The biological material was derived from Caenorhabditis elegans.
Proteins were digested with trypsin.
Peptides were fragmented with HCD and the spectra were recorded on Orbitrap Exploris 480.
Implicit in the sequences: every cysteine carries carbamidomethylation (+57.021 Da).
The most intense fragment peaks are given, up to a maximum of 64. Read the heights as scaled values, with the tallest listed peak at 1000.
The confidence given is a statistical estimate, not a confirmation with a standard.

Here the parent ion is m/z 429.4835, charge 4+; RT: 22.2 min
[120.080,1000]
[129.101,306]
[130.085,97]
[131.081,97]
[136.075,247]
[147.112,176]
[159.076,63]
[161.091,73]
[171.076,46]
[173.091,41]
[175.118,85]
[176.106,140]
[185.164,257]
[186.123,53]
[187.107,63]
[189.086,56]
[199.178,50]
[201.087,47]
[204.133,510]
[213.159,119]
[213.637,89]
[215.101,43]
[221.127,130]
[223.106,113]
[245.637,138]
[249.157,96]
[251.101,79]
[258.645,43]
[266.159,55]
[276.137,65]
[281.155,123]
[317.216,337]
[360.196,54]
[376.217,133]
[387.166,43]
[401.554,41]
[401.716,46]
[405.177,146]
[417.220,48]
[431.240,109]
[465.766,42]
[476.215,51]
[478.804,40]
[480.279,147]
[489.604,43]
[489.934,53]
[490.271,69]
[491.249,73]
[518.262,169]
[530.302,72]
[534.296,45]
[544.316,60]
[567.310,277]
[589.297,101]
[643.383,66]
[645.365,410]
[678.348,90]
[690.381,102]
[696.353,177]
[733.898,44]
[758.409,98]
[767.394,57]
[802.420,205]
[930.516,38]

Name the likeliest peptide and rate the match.
1. FTSAQLHKPTLDTGAK (confidence 95%)

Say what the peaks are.
ion	m/z
F immonium	120.080
y1-H2O+	129.101
y1-NH3+	130.085
y1+	147.112
a2+	221.127
y4+	376.217
y8++	401.716
y9++	465.766
y14+++	489.604
y5+	491.249
y10++	534.296
y13++	690.381
y14++	733.898
b7-H2O+	767.394
y8+	802.420
y9+	930.516

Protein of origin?
DNA-directed RNA polymerase I subunit RPA2 homolog (rpoa-2, Q27493), residues 45 to 60.

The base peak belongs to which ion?
The peak at m/z 120.080 is assigned to F immonium, which represents the immonium ion of phenylalanine.